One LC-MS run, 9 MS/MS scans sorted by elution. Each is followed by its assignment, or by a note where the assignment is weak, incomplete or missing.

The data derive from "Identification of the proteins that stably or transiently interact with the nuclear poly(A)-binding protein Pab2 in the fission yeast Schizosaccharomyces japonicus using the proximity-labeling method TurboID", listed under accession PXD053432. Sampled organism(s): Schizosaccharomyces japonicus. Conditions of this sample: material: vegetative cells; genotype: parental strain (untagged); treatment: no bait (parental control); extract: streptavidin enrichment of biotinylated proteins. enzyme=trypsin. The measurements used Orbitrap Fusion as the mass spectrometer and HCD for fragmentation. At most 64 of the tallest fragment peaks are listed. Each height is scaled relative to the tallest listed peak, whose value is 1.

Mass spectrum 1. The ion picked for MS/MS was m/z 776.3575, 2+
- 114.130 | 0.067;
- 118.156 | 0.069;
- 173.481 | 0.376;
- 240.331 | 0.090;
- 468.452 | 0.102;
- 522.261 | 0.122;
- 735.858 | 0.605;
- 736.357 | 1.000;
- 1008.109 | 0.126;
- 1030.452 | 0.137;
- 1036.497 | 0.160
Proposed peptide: YSQHSADQLPYDK - weak
Assigned peaks: 522.261: y4, 1030.452: b9, 1036.497: y9

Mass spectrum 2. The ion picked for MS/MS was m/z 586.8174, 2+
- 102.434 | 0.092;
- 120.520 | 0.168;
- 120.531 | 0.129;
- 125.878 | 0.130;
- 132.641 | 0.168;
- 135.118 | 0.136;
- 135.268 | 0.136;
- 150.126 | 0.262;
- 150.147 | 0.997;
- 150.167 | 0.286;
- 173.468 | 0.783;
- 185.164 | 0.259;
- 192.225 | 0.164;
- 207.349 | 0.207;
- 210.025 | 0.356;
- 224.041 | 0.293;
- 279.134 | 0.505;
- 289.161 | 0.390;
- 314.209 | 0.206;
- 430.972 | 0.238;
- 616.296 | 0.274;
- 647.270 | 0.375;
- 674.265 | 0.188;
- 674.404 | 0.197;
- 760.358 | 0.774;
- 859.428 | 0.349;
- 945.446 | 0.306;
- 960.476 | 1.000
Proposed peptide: VLTVINEN(deam)NR - strong
From protein: 60S ribosomal protein L35 (rpl35, B6JWH3)
Taxon: Schizosaccharomyces japonicus
Residues the ladder does not order: V1-L2, N6-N8, N9-R10
Assigned peaks: 185.164: a2, 289.161: y2, 314.209: b3, 647.270: y5, 760.358: y6, 859.428: y7, 960.476: y8

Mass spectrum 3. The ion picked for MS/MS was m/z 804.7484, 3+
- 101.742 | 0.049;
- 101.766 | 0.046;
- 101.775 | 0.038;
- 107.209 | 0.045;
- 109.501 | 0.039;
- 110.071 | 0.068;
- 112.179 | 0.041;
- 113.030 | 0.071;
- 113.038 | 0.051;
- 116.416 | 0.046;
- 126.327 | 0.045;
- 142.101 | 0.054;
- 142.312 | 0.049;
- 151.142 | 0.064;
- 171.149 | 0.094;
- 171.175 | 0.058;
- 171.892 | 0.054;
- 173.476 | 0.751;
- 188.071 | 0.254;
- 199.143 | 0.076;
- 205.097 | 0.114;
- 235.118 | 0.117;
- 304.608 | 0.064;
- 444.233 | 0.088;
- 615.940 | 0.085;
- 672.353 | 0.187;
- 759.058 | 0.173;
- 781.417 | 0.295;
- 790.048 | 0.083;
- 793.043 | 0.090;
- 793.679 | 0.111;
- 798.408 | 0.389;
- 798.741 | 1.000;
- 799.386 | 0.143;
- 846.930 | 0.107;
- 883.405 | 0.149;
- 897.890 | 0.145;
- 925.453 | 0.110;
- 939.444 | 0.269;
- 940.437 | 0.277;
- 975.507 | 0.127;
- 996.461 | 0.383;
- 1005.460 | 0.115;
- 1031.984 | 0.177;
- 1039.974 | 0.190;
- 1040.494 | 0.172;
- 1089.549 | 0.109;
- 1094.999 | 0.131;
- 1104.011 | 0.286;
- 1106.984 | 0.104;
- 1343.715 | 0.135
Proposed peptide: HPQVAWVSYPGLASHPSHEIAK isolated at M+1 - weak
Assigned peaks: 110.071: imm(H), 235.118: b2, 444.233: b4-H2O, 672.353: y13++, 781.417: y7, 798.408: precursor-H2O+++, 798.741: precursor-NH3+++, 846.930: y16++, 975.507: y18++, 1031.984: b19-H2O++, 1343.715: y13

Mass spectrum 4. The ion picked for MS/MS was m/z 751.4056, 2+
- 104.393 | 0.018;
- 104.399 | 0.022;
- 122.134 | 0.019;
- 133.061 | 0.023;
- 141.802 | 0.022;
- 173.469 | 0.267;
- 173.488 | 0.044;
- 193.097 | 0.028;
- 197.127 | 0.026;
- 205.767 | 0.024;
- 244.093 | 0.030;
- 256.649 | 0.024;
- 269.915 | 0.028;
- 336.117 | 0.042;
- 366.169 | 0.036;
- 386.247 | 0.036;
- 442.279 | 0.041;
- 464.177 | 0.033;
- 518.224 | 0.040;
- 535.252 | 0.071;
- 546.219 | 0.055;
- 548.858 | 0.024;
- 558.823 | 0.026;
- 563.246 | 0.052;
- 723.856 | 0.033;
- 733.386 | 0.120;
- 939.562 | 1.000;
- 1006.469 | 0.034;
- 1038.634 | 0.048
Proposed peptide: GYDQVPTTVVAPVR - moderate
Assigned peaks: 193.097: a2, 197.127: internal VP, 244.093: internal DQ, 336.117: b3, 442.279: y4, 464.177: b4, 535.252: a5, 546.219: b5-NH3, 563.246: b5, 939.562: y9, 1038.634: y10

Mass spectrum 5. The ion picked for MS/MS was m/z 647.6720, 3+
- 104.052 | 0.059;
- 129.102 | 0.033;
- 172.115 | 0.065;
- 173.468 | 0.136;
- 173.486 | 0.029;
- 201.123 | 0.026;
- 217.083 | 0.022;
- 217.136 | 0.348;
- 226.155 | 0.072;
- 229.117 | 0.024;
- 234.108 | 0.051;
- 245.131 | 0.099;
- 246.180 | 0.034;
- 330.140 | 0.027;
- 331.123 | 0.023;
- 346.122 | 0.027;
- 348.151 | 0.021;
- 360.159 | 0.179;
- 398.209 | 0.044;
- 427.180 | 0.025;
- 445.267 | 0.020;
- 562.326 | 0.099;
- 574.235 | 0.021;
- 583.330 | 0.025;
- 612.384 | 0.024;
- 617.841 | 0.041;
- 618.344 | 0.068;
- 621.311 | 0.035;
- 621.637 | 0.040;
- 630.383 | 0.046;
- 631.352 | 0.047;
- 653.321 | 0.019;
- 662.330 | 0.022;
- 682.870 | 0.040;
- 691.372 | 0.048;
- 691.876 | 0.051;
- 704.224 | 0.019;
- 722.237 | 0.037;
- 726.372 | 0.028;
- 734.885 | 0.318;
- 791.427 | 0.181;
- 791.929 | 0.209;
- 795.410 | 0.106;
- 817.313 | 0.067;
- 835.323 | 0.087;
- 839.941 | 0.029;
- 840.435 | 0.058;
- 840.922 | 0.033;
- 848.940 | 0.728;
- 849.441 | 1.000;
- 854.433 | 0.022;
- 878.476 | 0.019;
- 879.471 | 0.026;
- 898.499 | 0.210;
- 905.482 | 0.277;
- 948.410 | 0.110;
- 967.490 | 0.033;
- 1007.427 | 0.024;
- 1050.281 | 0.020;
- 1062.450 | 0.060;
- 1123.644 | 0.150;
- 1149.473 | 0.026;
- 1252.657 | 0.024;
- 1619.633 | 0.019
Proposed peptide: MLDLSEEPKPENIAQVK - very strong
Specificity: one end was not made by the enzyme
Residues the ladder does not order: P8-K9, P10-Q15, V16-K17
Assigned peaks: 104.052: imm(M), 129.102: y1-H2O, 201.123: internal LS, 217.083: internal SE, 217.136: a2, 226.155: internal PK, 229.117: internal LD, 245.131: b2, 246.180: y2, 346.122: internal SEE, 360.159: b3, 562.326: y10++, 617.841: y11-H2O++, 653.321: internal PENIAQ, 691.372: y12++, 691.876: y12++ iso1, 726.372: y13-NH3++, 734.885: y13++, 791.427: y14++, 791.929: y14++ iso1, 839.941: y15-H2O++, 840.435: y15-NH3++, 848.940: y15++, 849.441: y15++ iso1, 898.499: y8, 905.482: y16++, 1123.644: y10

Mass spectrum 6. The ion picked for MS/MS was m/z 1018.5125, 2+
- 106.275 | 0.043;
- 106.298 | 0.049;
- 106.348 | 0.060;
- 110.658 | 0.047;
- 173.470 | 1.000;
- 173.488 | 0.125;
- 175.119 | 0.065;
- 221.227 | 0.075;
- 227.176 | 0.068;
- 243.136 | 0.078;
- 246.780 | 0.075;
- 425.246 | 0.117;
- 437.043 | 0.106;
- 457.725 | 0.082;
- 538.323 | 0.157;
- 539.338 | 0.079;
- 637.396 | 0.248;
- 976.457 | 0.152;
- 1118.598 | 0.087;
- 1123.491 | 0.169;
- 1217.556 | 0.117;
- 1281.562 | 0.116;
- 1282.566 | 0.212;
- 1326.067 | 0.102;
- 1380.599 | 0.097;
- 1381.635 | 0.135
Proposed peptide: ELIVTVVSAM(ox)GEEC(cam)ALAAR isolated at M+1 - strong
From protein: Eukaryotic translation initiation factor 5A (tif51, B6K1S7)
Taxon: Schizosaccharomyces japonicus
Residues the ladder does not order: E1-L2, I3-V7, S8-A9, G11-A18
Assigned peaks: 175.119: y1, 243.136: b2, 538.323: b5-H2O, 637.396: b6-H2O, 976.457: y9, 1123.491: y10, 1217.556: y12-CH4SO, 1281.562: y12, 1282.566: y12 iso1

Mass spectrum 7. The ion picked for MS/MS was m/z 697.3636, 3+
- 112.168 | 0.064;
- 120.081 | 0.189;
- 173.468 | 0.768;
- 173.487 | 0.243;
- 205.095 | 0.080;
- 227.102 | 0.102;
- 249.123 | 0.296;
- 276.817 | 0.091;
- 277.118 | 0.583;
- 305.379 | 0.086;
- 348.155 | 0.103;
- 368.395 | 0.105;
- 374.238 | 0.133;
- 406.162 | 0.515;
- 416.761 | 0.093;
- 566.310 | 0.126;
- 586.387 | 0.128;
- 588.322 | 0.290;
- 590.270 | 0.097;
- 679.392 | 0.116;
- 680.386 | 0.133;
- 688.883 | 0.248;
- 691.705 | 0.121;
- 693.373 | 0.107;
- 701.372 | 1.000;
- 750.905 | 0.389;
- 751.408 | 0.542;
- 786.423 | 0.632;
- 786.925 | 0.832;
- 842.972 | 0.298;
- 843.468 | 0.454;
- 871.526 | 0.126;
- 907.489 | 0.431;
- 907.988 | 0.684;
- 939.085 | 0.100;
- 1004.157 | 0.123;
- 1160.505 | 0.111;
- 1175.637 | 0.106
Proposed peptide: FEEIAVPEPGQGEVLVNIK with a sodium ion in place of a proton (+21.982 Da); the site is not settled - weak
Assigned peaks: 120.081: imm(F), 227.102: internal PE, 249.123: a2, 277.118: b2, 374.238: y3, 406.162: b3, 586.387: y5, 588.322: y11++, 701.372: y13++, 750.905: y14++, 751.408: y14++ iso1, 786.423: y15++, 786.925: y15++ iso1, 842.972: y16++, 843.468: y16++ iso1, 907.489: y17++, 907.988: y17++ iso1, 1175.637: y11

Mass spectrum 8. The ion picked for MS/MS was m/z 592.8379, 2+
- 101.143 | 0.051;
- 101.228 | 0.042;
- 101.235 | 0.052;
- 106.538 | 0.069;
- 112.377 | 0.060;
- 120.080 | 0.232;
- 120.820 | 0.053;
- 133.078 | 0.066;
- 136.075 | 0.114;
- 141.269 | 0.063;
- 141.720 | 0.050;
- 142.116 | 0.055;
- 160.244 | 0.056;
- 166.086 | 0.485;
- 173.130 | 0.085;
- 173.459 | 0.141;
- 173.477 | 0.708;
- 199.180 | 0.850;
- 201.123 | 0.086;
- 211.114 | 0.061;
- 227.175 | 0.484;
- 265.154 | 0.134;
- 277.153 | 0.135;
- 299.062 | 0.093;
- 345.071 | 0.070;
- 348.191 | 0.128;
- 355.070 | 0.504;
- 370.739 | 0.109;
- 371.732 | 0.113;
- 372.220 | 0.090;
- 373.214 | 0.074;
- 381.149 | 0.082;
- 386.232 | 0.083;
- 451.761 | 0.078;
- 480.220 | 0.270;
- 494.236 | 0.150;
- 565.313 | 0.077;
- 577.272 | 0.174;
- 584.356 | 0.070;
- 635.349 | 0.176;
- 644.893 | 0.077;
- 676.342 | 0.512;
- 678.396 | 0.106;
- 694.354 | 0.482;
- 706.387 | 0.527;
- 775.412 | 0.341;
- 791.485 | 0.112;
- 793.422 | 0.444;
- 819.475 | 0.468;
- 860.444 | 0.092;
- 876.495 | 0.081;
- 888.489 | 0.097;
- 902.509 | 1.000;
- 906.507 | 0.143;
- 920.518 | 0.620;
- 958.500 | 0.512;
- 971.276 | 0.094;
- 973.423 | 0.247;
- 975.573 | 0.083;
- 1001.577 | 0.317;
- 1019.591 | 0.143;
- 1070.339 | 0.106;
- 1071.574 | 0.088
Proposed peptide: LIVDGHAITVF - very strong
From protein: Glyceraldehyde-3-phosphate dehydrogenase (SJAG_06622, T0S0Y2)
Taxon: Schizosaccharomyces japonicus
Specificity: one end was not made by the enzyme
Residues the ladder does not order: V3-H6
Assigned peaks: 120.080: imm(F), 166.086: y1, 173.130: internal TV-CO, 199.180: a2, 201.123: internal TV, 227.175: b2, 265.154: y2, 348.191: y3-H2O, 381.149: internal DGHA, 451.761: b9-H2O++, 635.349: b6, 678.396: a7, 706.387: b7, 819.475: b8, 902.509: b9-H2O, 920.518: b9, 958.500: y9, 1001.577: b10-H2O, 1019.591: b10, 1071.574: y10

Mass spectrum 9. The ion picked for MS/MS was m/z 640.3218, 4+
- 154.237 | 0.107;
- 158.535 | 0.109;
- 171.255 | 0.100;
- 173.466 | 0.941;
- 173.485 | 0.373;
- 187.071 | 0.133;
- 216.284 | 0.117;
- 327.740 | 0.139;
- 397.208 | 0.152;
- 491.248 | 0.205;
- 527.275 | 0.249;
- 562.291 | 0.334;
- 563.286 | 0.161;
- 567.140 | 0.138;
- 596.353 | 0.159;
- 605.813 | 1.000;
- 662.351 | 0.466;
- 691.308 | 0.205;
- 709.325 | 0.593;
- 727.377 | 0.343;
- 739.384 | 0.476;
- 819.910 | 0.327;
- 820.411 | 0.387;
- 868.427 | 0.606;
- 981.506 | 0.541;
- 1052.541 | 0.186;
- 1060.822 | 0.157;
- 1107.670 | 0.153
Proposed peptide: IFM(ox)TAEPLGEELSAAIESGHVSPR isolated at M+1 - strong
From protein: Elongation factor 2 (eft2b, B6JXX7)
Taxon: Schizosaccharomyces japonicus
Residues the ladder does not order: I1-E6, P7-L8, G9-E11, S18-R24
Assigned peaks: 187.071: internal GE, 397.208: internal EPLG, 562.291: y11++, 605.813: y12++, 662.351: y13++, 691.308: b6-H2O, 709.325: b6, 739.384: y7, 819.910: y16++, 820.411: y16++ iso1, 868.427: y8, 981.506: y9, 1052.541: y10